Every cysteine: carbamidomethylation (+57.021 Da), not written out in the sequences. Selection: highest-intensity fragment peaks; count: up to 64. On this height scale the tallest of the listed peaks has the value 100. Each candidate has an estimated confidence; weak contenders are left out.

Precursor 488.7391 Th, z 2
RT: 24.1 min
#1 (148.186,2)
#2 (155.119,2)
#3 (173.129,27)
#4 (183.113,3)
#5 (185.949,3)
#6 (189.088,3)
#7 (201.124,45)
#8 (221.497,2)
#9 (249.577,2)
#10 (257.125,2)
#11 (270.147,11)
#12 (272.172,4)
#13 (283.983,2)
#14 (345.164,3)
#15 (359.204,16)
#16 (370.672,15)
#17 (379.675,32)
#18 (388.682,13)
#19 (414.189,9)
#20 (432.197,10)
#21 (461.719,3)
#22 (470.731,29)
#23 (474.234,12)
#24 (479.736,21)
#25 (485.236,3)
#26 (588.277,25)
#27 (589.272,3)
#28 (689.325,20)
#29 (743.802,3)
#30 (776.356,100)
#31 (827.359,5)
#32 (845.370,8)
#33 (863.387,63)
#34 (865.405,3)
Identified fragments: 272.172 -> y2 +PR, 359.204 -> y3 +S, 474.234 -> y4 +D, 588.277 -> y5 +N, 689.325 -> y6 +T, 345.164 -> y6++, 776.356 -> y7 +S, 388.682 -> y7++, 863.387 -> y8 +S, 432.197 -> y8++, 201.124 -> b2 +LS, 379.675 -> y7-H2O++, 845.370 -> y8-H2O, 183.113 -> b2-H2O, 270.147 -> b3-H2O, 485.236 -> b5-H2O, 173.129 -> a2, 479.736 -> prec-H2O++, 189.088 -> internal-ST
Peptide: LSSTNDSPR
ID confidence: 99%
Mods: none
Molecular formula: C38H65N13O17
Monoisotopic mass: 975.4621 Da
Stretches of unproven order: P8-R9

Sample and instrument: The analysed material came from Homo sapiens. Fragmentation by HCD.